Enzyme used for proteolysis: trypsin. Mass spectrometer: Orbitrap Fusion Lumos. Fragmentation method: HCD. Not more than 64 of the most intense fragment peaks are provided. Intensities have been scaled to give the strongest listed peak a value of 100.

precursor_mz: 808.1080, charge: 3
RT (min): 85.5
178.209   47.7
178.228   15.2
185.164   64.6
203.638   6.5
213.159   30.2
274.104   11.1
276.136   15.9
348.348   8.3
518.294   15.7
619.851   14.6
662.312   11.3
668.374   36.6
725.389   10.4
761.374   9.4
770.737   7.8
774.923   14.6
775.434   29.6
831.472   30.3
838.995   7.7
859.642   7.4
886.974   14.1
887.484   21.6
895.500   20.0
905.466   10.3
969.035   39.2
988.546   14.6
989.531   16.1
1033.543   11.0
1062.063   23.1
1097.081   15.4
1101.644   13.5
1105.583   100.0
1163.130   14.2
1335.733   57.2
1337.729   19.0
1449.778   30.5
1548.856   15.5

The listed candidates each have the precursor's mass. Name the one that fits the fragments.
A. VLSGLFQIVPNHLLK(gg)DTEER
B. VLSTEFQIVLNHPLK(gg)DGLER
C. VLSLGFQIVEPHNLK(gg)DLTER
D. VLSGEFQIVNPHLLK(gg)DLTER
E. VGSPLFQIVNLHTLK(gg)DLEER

Pick D, VLSGEFQIVNPHLLK(gg)DLTER.

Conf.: 0.99
Explained peaks: 518.294 [y4] | 988.546 [y7] | 1101.644 [y8] | 619.851 [y9(2+)] | 1335.733 [y10] | 668.374 [y10(2+)] | 1449.778 [y11] | 725.389 [y11(2+)] | 1548.856 [y12] | 774.923 [y12(2+)] | 831.472 [y13(2+)] | 969.035 [y15(2+)] | 1033.543 [y16(2+)] | 1062.063 [y17(2+)] | 1105.583 [y18(2+)] | 213.159 [b2] | 761.374 [b7] | 895.500 [b15(2+)] | 1097.081 [y18-17(2+)] | 886.974 [b15-17(2+)] | 185.164 [a2] | 274.104 [internal SGE] | 276.136 [internal FQ]